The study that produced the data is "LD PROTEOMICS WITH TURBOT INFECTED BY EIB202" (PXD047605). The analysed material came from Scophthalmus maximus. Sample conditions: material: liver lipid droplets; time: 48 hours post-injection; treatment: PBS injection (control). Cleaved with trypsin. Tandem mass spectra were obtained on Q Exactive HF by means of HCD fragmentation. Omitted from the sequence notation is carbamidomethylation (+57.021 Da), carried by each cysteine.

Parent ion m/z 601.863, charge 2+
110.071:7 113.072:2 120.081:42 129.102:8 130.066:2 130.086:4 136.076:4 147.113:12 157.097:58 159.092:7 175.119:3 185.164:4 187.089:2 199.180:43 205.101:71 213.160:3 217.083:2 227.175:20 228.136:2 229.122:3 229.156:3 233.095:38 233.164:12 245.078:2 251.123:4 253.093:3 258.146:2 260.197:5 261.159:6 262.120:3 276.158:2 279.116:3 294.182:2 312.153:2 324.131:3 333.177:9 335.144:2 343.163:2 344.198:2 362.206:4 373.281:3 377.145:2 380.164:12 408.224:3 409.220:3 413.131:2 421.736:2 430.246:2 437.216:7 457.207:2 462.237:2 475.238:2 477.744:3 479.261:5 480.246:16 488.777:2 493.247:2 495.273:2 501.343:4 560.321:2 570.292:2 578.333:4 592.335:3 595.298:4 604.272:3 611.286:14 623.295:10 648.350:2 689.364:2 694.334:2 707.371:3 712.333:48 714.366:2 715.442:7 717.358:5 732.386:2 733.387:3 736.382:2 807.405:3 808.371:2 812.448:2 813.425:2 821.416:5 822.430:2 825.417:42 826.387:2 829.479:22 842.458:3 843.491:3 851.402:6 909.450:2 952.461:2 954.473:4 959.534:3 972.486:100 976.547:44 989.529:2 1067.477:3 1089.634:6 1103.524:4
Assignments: 147.113 y1+ +K, 260.197 y2+ +L, 373.281 y3+ +I, 501.343 y4+ +Q, 715.442 y6+ +DV, 829.479 y7+ +N, 976.547 y8+ +F, 488.777 y8++, 1089.634 y9+ +L, 227.175 b2+ +LL, 129.102 y1-H2O+, 130.086 y1-NH3+, 812.448 y7-NH3+, 199.180 a2+, 343.163 int DVQ, 377.145 int FND, 457.207 int NDVQ, 120.081 imm F
Best candidate: LLFNDVQILK, very high
Mods: none
Formula: C57H95N13O15
Share of listed intensity explained: 27%
Bonds covered: 8 of 9
Observed mass: 1201.711 Da
Order not shown by the fragments: D5-V6
Probably co-isolated: HDALWIDMNEVANFK (3+, m/z 601.62): 253.093 b2+, 294.182 y2+, 324.131 b3+, 408.224 y3+, 437.216 b4+, 479.261 y4+, 578.333 y5+, 623.295 b5+, 707.371 y6+, 736.382 b6+, 821.416 y7+, 851.402 b7+, 952.461 y8+, 1067.477 y9+